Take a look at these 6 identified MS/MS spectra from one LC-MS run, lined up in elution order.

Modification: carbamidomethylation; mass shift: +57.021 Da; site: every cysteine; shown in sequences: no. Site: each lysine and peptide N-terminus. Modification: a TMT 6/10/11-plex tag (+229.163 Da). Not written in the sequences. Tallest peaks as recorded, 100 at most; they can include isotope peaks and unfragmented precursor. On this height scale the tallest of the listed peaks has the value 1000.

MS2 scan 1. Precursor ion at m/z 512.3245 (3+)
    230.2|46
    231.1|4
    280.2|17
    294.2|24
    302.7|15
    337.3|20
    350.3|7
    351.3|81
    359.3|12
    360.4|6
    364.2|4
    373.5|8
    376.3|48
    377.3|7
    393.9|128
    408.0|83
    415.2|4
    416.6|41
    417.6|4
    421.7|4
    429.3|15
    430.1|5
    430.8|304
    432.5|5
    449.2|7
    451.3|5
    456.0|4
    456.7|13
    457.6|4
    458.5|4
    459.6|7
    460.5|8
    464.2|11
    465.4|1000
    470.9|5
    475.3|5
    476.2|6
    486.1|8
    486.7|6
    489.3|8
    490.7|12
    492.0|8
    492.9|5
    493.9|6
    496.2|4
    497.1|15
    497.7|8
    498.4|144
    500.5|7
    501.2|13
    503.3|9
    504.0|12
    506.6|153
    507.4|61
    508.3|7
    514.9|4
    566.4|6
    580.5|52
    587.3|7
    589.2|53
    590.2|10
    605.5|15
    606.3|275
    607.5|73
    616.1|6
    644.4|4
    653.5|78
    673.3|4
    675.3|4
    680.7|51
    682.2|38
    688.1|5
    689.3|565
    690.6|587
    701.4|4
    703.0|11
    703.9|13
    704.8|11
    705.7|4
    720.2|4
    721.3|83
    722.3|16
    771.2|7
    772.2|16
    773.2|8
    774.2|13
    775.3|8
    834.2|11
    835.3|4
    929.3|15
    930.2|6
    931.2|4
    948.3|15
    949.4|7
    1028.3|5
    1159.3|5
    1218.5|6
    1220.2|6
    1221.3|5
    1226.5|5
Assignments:
m/z 376.3: y1
m/z 606.3: y3
m/z 721.3: y4
m/z 294.2: b1++
m/z 351.3: b2++
m/z 408.0: b3++
m/z 465.4: b4++
m/z 580.5: b6++
m/z 589.2: y3-NH3
m/z 506.6: prec-H2O+++
m/z 377.3: y1 iso1
m/z 590.2: y3-NH3 iso1
m/z 607.5: y3 iso1
m/z 722.3: y4 iso1
Possible identities:
  KNLDVMK, confident
Share of listed intensity explained: 43%

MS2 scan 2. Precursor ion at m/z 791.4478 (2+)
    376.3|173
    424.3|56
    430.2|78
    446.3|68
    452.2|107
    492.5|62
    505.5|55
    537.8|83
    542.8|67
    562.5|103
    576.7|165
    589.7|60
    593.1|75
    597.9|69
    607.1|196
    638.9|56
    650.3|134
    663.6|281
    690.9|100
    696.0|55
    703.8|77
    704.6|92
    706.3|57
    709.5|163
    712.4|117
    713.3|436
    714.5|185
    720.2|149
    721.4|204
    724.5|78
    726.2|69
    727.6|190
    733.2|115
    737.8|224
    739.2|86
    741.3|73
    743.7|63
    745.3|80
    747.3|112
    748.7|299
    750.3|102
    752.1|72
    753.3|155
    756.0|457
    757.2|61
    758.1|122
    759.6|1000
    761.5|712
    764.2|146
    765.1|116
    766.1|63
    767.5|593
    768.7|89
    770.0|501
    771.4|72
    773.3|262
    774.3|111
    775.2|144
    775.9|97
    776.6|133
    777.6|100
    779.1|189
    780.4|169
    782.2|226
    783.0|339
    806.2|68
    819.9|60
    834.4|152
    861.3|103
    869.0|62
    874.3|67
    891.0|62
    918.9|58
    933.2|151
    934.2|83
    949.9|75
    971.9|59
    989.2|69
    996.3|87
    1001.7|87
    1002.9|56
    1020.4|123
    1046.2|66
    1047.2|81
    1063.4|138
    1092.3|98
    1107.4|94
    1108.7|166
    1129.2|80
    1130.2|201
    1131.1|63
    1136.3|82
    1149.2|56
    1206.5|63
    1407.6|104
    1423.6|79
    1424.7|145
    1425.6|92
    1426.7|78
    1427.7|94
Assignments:
m/z 376.3: y1
m/z 562.5: y3
m/z 748.7: y5
m/z 446.3: b2
m/z 721.4: b4
m/z 834.4: b5
m/z 1020.4: b7
m/z 1107.4: b8
m/z 1206.5: b9
Possible identities:
  SEFQLGESVK, fairly confident
Share of listed intensity explained: 9%

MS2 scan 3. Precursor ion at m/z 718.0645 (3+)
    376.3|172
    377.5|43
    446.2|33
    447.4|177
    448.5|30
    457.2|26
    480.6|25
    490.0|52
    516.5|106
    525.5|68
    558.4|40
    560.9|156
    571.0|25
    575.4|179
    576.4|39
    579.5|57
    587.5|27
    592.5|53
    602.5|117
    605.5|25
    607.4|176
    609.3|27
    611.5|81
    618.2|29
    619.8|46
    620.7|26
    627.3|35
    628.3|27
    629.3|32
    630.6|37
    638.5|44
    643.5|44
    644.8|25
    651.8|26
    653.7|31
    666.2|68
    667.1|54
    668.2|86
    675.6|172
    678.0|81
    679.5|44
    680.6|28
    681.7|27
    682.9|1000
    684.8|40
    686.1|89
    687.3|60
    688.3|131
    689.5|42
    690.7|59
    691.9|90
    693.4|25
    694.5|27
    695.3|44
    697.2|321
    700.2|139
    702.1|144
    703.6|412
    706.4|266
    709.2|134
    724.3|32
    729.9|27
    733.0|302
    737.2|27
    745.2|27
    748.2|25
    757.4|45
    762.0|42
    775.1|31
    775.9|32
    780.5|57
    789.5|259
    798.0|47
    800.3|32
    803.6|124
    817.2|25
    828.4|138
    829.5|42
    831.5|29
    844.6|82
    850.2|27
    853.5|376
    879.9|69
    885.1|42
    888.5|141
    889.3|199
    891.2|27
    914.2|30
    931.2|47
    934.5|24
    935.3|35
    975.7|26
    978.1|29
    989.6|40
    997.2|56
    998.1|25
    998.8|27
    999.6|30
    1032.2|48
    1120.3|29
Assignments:
m/z 376.3: y1
m/z 447.4: y2
m/z 575.4: y3
m/z 803.6: y5
m/z 888.5: y14++
m/z 560.9: b8++
m/z 611.5: b9++
m/z 675.6: b10++
m/z 733.0: b11++
m/z 789.5: b12++
m/z 853.5: b13++
m/z 889.3: b14++
m/z 516.5: b7-H2O++
m/z 602.5: b9-H2O++
m/z 844.6: b13-H2O++
m/z 377.5: y1 iso1
m/z 448.5: y2 iso1
m/z 576.4: y3 iso1
Possible identities:
  FLHTYSAATQDLQAK, confident
Share of listed intensity explained: 32%

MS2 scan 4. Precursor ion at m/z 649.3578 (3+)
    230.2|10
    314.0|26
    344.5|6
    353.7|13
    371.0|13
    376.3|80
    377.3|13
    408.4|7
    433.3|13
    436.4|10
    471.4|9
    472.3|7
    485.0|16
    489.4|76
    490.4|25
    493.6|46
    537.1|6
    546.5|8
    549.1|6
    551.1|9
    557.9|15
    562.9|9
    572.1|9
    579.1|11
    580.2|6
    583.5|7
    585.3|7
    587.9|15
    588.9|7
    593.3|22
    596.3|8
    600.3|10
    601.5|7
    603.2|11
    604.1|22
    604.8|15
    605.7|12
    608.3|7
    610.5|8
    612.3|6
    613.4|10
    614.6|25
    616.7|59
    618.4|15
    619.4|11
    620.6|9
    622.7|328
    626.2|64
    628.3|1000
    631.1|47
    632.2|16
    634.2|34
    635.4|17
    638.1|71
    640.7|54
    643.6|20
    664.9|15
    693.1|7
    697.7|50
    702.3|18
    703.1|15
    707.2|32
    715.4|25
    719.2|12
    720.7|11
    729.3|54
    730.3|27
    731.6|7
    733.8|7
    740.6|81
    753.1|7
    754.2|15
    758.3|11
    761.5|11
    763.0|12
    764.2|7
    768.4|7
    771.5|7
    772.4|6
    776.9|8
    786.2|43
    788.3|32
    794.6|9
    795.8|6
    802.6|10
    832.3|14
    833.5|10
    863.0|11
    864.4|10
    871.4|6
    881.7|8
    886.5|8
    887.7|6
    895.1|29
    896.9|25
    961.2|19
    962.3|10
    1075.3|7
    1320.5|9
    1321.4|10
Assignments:
m/z 376.3: y1
m/z 489.4: y2
m/z 626.2: y3
m/z 314.0: y3++
m/z 740.6: y4
m/z 493.6: y6++
m/z 614.6: y8++
m/z 604.1: b8++
m/z 786.2: b11++
m/z 377.3: y1 iso1
m/z 490.4: y2 iso1
Possible identities:
  LQM[Oxidation]TIENMNHLK, confident
Share of listed intensity explained: 16%

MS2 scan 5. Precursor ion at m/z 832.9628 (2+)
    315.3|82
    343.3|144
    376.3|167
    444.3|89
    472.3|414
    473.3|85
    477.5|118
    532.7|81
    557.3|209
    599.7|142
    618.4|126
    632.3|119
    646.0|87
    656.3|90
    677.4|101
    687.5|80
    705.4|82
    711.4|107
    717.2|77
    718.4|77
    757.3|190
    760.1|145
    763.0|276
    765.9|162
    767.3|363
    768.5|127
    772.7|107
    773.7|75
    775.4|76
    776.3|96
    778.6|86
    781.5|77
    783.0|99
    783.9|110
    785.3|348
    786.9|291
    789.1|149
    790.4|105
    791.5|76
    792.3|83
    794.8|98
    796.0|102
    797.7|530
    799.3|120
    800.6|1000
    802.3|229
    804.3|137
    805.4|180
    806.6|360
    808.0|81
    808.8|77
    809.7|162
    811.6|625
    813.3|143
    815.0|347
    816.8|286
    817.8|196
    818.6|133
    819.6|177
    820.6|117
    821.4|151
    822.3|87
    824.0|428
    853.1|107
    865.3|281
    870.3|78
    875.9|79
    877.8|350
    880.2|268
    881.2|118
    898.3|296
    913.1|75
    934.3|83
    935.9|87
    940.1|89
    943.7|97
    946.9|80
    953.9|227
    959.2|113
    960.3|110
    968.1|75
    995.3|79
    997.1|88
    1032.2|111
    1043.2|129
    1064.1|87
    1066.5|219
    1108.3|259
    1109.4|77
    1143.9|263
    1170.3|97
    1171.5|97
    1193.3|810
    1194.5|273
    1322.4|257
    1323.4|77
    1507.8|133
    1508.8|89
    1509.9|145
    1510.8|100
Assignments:
m/z 557.3: y6
m/z 767.3: y8
m/z 1193.3: y12
m/z 1322.4: y13
m/z 343.3: b1
m/z 472.3: b2
m/z 656.3: b4
m/z 785.3: b5
m/z 898.3: b6
m/z 995.3: b7
m/z 1108.3: b8
m/z 757.3: a5
m/z 870.3: a6
m/z 880.2: y9 or b6-H2O
m/z 824.0: prec-H2O++
m/z 473.3: b2 iso1
m/z 768.5: y8 iso1
m/z 1109.4: b8 iso1
m/z 1194.5: y12 iso1
m/z 1323.4: y13 iso1
Possible identities:
  IEPSELPLPGGGNR, confident
Share of listed intensity explained: 28%

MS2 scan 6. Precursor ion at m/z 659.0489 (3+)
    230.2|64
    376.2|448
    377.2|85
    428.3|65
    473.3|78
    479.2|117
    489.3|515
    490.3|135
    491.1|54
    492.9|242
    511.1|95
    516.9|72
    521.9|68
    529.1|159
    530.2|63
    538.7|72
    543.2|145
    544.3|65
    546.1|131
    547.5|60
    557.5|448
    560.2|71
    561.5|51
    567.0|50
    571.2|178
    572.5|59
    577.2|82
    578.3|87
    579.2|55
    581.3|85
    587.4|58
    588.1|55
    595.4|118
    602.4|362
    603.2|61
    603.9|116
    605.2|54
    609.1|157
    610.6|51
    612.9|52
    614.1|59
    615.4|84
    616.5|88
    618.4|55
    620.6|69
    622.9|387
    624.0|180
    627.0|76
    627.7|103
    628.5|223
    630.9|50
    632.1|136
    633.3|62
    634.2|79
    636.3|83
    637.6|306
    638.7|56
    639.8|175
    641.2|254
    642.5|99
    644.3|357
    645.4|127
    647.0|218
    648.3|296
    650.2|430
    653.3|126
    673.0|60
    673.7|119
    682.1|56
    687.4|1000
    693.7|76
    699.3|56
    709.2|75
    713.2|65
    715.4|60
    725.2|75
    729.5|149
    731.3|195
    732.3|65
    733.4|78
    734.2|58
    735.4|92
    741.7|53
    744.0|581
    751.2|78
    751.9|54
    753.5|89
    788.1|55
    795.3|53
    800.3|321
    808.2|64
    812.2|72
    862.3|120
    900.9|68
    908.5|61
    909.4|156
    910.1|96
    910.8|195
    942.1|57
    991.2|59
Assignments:
m/z 376.2: y1
m/z 489.3: y2
m/z 602.4: y3
m/z 731.3: y4
m/z 862.3: y5
m/z 673.7: y9++
m/z 492.9: b6++
m/z 557.5: b7++
m/z 622.9: b8++
m/z 687.4: b9++
m/z 744.0: b10++
m/z 800.3: b11++
m/z 653.3: prec-H2O+++
m/z 377.2: y1 iso1
m/z 490.3: y2 iso1
m/z 603.2: y3 iso1
m/z 732.3: y4 iso1
Possible identities:
  NRELLEEMEILK, confident
Share of listed intensity explained: 38%

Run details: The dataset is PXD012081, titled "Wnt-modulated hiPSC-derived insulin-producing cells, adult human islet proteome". The biological source of the sample is Homo sapiens. Conditions of this sample: run type: fraction series; material: hiPSC-derived pancreatic endocrine cells and adult pancreatic islets (mixed in TMT pool); extract: basic pH reversed-phase peptide fraction. Proteolysis was carried out with trypsin. Instrument used: Orbitrap Fusion. Fragmentation used: CID. Expect fragment mass errors of up to 0.5 m/z.